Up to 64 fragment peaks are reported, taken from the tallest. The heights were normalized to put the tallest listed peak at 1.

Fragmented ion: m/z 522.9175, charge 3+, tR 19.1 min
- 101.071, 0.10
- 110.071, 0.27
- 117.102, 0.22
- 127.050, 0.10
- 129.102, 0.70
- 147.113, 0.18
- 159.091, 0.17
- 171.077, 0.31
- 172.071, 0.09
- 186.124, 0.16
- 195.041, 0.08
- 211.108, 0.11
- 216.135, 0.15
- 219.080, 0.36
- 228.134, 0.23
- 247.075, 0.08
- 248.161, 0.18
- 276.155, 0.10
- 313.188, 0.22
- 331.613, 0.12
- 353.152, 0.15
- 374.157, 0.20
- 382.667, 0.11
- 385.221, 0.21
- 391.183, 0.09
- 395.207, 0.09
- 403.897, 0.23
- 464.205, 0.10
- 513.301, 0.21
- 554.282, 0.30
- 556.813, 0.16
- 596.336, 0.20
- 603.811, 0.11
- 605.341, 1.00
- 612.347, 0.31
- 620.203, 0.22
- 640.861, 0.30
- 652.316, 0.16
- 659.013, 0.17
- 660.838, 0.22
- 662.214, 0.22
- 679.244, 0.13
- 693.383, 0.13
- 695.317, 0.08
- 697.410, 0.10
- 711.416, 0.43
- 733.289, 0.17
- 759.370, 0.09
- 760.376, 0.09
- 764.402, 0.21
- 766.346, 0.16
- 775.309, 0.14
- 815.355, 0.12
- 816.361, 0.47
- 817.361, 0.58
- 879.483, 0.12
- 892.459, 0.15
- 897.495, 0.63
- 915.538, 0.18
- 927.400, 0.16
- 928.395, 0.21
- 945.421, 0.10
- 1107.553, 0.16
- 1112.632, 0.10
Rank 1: DMNVSQQAENFRK 90%
Formula: C64H103N21O23S
Precursor mass error: +3.2 ppm
Backbone bonds with an ion: 6 of 12
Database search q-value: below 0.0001
Order not shown by the fragments: D1-M2, S5-Q6, A8-R12
What each peak is:
101.071 imm(Q)
129.102 y1-H2O
147.113 y1
219.080 a2
247.075 b2
554.282 y9 2+
603.811 y10 2+
652.316 y11-NH3 2+
660.838 y11 2+
764.402 y6
892.459 y7
1107.553 y9
Probable co-eluting peptide: NGGSDHQIAPSKWVNIHTK/4 at m/z 523.02, with b2 172.071, y2 248.161, y3 385.221, y5 612.347, y6 711.416, y7 897.495

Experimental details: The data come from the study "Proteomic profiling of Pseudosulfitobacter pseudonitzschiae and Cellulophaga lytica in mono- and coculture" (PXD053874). Organisms in this study: Cellulophaga lytica and Pseudosulfitobacter pseudonitzschiae. Sample details: material: cells from agar colonies; medium: RMAR agar (1.2% agar). Peptides were generated by digestion with trypsin. For these measurements the instrument was Orbitrap Exploris 480 and fragmentation was done by HCD.